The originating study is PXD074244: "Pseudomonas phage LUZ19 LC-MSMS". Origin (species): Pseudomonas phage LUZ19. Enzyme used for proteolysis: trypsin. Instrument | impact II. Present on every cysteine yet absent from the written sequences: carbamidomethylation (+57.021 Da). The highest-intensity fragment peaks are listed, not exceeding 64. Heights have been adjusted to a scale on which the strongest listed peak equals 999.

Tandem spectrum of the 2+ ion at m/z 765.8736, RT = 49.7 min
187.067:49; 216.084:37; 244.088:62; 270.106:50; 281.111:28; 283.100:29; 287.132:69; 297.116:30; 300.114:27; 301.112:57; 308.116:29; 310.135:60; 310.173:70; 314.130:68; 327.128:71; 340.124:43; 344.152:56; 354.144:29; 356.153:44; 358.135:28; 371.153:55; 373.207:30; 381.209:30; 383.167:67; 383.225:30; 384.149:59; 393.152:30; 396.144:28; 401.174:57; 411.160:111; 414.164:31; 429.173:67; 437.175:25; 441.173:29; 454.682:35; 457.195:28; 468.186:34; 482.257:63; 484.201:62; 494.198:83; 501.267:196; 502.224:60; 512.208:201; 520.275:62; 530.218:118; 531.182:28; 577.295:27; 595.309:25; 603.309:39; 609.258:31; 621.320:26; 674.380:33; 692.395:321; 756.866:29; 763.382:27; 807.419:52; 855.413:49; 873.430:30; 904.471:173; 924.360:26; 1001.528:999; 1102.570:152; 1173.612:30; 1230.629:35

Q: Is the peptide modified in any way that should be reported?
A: No reportable modification.

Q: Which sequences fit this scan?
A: GGEGGATPPDPLTAYK
P(correct): 99%

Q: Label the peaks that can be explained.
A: b(3)+ = 244.088 | b(4)-H2O+ = 283.100 | GGAT internal = 287.132 | b(4)+ = 301.112 | PPD internal = 310.135 | y(2)+ = 310.173 | b(5)-H2O+ = 340.124 | b(5)+ = 358.135 | y(3)+ = 381.209 | PLTA internal = 383.225 | a(6)+ = 401.174 | b(6)-H2O+ = 411.160 | b(6)+ = 429.173 | y(4)+ = 482.257 | y(9)++ = 501.267 | a(7)+ = 502.224 | b(7)-H2O+ = 512.208 | PPDPL internal = 520.275 | b(7)+ = 530.218 | PDPLTA internal = 595.309 | b(8)-H2O+ = 609.258 | PPDPLT internal = 621.320 | y(6)-H2O+ = 674.380 | y(6)+ = 692.395 | parent-H2O++ = 756.866 | y(7)+ = 807.419 | y(8)+ = 904.471 | y(9)+ = 1001.528 | y(10)+ = 1102.570 | y(11)+ = 1173.612 | y(12)+ = 1230.629

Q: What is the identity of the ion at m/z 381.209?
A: m/z 381.209, ion y(3)+, the last 3 residues (AYK), charge 1+.

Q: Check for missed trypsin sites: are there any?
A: None present.